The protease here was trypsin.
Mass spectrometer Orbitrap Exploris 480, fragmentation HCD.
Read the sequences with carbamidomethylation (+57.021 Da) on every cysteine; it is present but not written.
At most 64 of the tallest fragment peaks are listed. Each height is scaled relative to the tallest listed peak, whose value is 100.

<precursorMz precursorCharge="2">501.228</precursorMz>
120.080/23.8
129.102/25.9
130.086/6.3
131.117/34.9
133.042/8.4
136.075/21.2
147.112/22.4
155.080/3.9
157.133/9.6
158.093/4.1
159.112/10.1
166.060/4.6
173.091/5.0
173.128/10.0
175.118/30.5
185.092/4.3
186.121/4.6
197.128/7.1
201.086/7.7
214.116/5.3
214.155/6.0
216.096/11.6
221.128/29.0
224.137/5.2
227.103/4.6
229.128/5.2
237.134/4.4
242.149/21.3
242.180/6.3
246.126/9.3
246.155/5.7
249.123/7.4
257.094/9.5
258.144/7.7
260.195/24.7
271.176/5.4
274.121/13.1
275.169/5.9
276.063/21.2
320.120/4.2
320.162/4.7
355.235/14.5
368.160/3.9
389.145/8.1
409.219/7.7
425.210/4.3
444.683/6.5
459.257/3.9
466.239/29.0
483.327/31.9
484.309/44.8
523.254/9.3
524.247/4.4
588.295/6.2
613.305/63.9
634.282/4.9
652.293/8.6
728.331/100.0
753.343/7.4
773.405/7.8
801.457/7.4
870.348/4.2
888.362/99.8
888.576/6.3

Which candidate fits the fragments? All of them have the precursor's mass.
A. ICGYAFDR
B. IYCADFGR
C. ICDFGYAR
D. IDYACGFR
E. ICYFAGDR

C
b and y ions that find a matching peak: 5 for A, 3 for B, 10 for C, 3 for D and 5 for E.

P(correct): 99%
Annotation: immonium F 120.080, immonium C(cam) 133.042, immonium Y 136.075, y1-NH3 158.093, y1 175.118, y2-NH3 229.128, a2 246.126, y2 246.155, b2 274.121, int(CD) 276.063, int(DFG) 320.120, int(FGY) 368.160, b3 389.145, y3 409.219, y7++ 444.683, y4 466.239, y5 613.305, y6 728.331, y7-H2O 870.348, y7 888.362